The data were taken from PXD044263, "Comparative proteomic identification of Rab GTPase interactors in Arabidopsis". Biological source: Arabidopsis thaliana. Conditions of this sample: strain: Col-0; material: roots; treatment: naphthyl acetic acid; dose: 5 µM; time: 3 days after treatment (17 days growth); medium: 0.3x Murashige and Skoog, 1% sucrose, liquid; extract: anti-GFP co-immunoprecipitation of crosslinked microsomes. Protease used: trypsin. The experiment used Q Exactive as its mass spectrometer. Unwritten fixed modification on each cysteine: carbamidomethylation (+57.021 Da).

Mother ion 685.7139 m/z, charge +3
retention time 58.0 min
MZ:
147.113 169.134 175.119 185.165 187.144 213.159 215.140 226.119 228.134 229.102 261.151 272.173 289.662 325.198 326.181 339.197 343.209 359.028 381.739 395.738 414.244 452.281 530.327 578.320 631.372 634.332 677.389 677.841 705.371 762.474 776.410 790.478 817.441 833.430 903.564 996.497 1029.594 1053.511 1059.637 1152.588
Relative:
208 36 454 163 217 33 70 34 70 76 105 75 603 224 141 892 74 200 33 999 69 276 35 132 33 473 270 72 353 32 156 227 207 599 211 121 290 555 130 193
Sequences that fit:
#1 RLNHGVLLVGYGAAGYAPAR [0.99]
Chemical formula: C93H147N29O24
Precursor neutral mass: 2054.120 Da
Stretches of unproven order: R1-H4, G15-Y16, P18-A19
Labelled peaks: [(175.119, "y1"), (185.165, "internal VL-28"), (213.159, "internal VL"), (228.134, "internal LN"), (261.151, "b4^2"), (289.662, "b5^2"), (325.198, "y3-18"), (326.181, "y3-17"), (339.197, "b6^2"), (343.209, "y3"), (395.738, "b7^2"), (414.244, "y4"), (452.281, "b8^2"), (530.327, "b10^2"), (578.320, "b5"), (631.372, "b12-18^2"), (634.332, "y6"), (677.389, "b6"), (705.371, "y7"), (762.474, "a7"), (776.410, "y8"), (790.478, "b7"), (833.430, "y9"), (903.564, "b8"), (996.497, "y10"), (1053.511, "y11"), (1059.637, "b10"), (1152.588, "y12")]